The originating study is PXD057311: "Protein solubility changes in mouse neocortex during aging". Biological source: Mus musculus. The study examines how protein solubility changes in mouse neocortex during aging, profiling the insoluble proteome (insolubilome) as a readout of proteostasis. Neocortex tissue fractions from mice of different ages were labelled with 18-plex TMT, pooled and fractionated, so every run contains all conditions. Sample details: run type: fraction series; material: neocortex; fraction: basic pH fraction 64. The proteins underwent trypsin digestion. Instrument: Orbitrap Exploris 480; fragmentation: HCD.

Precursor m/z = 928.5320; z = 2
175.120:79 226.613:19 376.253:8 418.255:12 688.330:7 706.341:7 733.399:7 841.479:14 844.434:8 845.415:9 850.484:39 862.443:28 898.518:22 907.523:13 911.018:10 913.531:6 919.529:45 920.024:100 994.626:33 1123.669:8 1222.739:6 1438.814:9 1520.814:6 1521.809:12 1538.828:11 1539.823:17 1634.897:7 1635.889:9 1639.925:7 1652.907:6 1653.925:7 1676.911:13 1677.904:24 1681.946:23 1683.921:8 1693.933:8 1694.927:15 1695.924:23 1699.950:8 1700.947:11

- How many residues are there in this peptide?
  11 residues.

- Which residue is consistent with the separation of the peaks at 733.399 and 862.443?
  The observed gap, 129.044, agrees with the residue mass of glutamate (E), 129.043.

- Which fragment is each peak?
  {"y1 +R": 175.120, "y3 +SR": 418.255, "y6 +VSE": 733.399, "y7 +E": 862.443, "b1 +(tmtpro)-A": 376.253, "b4 +AK(tmtpro)D": 994.626, "b5 +E": 1123.669, "b6 +V": 1222.739, "b8 +SE": 1438.814, "b10 +SR": 1681.946, "b10++": 841.479, "y7-H2O": 844.434, "y7-NH3": 845.415, "prec-H2O++": 919.529, "prec-NH3++": 920.024}

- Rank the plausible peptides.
  (tmtpro)-AAK(tmtpro)DEVSESRR (99%)

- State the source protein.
  Neurofilament light polypeptide (Nefl, P08551), residues 301 to 311.

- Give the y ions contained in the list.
  y1, y3, y6 and y7.

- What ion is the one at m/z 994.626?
  m/z 994.626 is assigned as b4, that is, the first 4 residues (AAKD), charge 1+.